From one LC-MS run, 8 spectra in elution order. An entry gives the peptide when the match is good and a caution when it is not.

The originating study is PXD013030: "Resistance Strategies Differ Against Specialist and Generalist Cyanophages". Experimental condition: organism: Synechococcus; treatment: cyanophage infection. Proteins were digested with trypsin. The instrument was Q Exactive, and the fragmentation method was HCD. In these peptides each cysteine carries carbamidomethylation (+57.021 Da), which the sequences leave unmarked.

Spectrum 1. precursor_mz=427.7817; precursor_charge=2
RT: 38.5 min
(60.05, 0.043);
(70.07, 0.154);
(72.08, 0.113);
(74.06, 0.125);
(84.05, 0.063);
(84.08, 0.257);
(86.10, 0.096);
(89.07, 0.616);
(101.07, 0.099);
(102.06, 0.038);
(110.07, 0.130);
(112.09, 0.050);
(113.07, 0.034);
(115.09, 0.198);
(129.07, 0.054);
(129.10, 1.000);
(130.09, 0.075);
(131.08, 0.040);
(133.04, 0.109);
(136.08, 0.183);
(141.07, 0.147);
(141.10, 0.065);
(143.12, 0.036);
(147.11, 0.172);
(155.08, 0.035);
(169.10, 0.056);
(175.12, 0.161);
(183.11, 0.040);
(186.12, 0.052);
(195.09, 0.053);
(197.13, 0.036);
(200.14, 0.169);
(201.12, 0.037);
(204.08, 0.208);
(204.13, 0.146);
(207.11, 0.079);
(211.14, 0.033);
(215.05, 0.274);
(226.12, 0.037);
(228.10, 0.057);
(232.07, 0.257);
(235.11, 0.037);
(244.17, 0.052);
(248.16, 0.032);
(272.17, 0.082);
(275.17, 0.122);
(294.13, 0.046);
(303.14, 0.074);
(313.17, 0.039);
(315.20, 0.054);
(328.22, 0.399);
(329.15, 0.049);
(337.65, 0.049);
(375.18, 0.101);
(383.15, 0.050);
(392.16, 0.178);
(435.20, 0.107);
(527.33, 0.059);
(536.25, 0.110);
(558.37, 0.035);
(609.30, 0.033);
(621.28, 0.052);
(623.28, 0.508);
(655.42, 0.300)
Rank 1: AKPAALRK (35%)
Fragment ions:
- imm. P, 70.07
- imm. K-NH3, 84.08
- imm. L/I, 86.10
- imm. R-NH3, 112.09
- y1-H2O, 129.10
- y1-NH3, 130.09
- y1, 147.11
- b2-NH3, 183.11
- b2, 200.14
- y6 2+, 328.22
- y5, 558.37
- y6, 655.42

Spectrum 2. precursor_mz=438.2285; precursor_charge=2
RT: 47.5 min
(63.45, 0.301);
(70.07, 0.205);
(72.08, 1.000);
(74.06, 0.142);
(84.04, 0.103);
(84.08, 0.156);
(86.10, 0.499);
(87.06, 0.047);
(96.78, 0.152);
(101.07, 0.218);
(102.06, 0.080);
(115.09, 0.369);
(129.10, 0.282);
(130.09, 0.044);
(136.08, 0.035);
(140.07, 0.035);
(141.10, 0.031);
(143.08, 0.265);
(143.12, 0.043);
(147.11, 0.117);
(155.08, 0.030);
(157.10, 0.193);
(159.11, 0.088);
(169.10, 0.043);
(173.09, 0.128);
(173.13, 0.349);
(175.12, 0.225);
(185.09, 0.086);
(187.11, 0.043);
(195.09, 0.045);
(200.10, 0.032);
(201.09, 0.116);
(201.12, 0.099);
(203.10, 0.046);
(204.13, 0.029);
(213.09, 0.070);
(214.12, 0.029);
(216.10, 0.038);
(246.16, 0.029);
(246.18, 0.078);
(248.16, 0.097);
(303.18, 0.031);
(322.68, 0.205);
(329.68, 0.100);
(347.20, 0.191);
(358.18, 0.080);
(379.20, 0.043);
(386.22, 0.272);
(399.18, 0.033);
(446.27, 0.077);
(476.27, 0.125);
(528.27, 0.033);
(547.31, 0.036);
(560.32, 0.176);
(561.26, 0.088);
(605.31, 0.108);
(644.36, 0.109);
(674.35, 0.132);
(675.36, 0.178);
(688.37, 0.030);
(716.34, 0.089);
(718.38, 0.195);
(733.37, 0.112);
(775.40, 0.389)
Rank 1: none found

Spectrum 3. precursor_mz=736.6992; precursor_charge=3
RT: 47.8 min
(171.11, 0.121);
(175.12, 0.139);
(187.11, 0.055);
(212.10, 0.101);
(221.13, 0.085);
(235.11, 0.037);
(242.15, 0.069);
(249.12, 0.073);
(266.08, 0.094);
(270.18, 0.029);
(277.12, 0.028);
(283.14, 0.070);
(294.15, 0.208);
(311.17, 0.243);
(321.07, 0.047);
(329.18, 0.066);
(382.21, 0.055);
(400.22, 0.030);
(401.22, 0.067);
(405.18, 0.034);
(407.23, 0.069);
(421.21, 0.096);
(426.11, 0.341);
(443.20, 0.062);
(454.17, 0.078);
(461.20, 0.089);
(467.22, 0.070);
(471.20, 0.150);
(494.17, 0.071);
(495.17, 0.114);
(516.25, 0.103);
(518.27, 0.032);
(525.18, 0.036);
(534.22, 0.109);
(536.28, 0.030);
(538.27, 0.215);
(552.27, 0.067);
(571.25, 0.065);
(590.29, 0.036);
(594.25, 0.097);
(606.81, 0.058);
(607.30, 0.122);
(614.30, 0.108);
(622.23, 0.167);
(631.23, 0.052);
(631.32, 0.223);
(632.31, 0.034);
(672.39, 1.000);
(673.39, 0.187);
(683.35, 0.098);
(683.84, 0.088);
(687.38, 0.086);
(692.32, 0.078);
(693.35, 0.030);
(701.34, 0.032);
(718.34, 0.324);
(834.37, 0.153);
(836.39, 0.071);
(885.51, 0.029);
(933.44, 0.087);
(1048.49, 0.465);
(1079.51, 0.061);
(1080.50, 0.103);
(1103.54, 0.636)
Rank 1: no confident match

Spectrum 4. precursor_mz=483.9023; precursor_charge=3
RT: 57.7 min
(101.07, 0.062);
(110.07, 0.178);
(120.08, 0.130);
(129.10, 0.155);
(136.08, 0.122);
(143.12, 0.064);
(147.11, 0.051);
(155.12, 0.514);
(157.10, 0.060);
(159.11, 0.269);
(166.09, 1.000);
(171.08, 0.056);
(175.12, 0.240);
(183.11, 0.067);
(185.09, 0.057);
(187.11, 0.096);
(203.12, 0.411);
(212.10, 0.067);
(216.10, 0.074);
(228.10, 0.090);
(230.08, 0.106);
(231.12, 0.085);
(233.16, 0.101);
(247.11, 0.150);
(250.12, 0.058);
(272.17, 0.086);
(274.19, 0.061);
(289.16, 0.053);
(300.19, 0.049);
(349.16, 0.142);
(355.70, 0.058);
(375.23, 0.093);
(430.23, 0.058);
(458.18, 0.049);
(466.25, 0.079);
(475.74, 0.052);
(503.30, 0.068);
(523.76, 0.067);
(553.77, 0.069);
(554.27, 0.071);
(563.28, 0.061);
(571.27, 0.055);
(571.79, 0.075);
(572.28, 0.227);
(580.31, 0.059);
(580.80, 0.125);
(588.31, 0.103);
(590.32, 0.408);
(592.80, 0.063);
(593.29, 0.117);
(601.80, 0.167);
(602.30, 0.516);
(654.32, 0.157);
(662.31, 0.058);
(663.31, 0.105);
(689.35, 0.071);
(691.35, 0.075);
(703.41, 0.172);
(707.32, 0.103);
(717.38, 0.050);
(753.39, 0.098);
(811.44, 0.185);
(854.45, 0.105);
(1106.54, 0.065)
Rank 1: none found

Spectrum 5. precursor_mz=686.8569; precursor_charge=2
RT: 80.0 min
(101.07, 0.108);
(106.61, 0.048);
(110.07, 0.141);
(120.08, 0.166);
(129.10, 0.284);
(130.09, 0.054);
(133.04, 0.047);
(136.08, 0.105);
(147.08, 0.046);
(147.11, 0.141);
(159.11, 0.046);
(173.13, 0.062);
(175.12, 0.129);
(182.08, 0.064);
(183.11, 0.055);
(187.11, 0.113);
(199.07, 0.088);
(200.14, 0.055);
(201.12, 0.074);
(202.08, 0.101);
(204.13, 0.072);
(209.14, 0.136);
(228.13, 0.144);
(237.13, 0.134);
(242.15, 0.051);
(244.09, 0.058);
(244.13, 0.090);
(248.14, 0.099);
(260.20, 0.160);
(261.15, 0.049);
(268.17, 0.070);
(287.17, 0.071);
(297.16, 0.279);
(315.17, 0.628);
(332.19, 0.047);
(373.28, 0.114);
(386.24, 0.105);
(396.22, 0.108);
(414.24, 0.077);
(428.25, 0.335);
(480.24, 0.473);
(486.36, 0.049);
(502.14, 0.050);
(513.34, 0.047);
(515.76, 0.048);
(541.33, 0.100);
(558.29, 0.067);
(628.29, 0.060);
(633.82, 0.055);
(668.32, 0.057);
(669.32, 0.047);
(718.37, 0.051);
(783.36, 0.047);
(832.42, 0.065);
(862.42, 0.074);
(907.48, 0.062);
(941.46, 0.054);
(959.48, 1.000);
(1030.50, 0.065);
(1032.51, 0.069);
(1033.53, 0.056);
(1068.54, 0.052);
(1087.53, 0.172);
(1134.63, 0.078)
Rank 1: no reliable match

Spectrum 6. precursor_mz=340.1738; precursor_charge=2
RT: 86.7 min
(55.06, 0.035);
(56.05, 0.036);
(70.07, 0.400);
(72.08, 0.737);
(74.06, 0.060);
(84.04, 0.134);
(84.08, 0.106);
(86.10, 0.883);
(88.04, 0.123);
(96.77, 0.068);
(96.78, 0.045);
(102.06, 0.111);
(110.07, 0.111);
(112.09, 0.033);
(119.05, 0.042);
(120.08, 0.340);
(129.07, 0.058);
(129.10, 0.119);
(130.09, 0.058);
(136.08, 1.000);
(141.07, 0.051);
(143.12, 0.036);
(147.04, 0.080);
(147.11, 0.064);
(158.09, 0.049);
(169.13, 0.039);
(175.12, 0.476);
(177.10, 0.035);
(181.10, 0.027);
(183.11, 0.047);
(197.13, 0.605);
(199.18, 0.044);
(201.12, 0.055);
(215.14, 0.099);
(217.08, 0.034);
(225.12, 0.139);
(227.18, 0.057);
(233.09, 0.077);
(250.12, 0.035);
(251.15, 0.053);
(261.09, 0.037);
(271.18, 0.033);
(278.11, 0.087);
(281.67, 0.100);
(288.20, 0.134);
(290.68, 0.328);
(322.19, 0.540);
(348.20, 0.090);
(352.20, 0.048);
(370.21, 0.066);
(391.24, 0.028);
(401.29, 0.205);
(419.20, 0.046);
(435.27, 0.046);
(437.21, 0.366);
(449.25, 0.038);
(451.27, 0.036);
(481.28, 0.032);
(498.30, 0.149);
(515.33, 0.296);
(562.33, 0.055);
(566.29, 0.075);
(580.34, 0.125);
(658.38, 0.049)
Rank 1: none found

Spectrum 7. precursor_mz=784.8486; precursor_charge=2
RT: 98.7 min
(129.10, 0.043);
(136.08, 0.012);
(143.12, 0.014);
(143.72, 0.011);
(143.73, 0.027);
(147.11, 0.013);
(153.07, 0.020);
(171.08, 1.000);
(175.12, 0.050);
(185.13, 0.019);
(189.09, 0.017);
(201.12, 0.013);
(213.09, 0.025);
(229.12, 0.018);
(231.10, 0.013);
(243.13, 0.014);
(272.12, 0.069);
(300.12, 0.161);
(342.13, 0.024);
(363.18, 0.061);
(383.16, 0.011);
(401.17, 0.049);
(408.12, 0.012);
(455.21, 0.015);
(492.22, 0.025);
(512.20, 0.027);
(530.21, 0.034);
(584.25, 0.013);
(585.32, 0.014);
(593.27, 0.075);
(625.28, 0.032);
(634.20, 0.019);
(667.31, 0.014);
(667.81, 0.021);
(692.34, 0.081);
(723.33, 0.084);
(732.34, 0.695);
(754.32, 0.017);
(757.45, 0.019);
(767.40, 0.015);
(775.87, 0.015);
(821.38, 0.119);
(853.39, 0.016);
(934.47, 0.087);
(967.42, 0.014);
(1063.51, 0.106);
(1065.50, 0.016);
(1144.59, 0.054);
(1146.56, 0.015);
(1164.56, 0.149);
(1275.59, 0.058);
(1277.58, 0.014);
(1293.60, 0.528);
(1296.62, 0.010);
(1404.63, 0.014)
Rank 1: none found

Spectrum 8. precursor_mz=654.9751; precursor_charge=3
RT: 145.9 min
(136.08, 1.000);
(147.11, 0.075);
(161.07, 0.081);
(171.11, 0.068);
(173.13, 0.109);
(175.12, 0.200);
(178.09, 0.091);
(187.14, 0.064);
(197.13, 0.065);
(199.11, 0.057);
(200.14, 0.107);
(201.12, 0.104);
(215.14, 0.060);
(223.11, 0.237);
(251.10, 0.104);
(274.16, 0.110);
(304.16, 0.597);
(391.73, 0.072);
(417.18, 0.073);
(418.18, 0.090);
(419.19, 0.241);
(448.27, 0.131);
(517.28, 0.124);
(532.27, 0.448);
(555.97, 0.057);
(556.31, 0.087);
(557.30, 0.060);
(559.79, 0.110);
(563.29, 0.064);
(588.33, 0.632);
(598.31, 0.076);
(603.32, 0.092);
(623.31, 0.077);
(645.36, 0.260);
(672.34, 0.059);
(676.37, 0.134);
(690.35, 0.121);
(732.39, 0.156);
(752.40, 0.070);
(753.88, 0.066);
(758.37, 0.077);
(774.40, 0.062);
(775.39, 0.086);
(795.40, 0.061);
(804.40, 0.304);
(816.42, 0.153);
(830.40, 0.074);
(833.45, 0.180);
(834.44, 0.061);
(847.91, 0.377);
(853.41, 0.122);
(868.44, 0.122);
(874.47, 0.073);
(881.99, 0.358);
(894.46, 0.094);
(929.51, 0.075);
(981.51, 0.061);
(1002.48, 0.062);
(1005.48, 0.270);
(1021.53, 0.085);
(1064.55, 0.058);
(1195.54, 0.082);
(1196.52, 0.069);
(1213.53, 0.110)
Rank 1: not identified